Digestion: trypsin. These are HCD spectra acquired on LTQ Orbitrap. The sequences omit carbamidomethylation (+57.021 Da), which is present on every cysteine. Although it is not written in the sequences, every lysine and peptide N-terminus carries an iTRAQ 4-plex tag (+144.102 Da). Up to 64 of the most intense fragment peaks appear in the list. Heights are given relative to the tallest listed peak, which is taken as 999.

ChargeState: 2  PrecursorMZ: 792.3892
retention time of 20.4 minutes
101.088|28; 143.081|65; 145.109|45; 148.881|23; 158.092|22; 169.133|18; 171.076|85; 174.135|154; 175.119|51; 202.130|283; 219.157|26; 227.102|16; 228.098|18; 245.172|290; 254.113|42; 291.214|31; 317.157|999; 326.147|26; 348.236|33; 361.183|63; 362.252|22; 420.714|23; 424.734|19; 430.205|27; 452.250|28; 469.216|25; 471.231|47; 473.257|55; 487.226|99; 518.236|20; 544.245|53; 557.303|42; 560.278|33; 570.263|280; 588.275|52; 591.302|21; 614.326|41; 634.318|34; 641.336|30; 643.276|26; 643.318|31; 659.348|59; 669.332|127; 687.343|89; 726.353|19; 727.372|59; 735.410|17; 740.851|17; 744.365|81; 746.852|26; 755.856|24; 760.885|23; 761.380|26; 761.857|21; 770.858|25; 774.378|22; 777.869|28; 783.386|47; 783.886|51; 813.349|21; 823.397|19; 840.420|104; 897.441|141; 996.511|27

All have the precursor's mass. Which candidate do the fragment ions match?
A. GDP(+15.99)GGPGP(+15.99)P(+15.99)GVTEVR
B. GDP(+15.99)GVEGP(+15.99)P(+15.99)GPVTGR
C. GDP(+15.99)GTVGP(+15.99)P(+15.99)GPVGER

Candidate C: GDP(+15.99)GTVGP(+15.99)P(+15.99)GPVGER.

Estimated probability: 90%
Fragment matches: 317.16: b2, 202.13: b1, 570.26: b5-18, 174.14: a1, 897.44: y9, 669.33: b6-18, 840.42: y8, 487.23: b4, 687.34: b6, 171.08: internal P(+15.99)G, 744.37: b7, 143.08: internal P(+15.99)G-28, 361.18: y3, 659.35: a6, 727.37: y7, 588.28: b5, 783.89: parent-17^2+, 175.12: y1, 783.39: parent-18^2+, 145.11: whole tag, 557.30: y5, 614.33: y6, 634.32: y13^2+, 560.28: a5, 430.21: b3, 996.51: y10, 469.22: b4-18, 420.71: y8^2+, 158.09: y1-17, 726.35: b7-18, 823.40: y8-17, 227.10: internal P(+15.99)P(+15.99)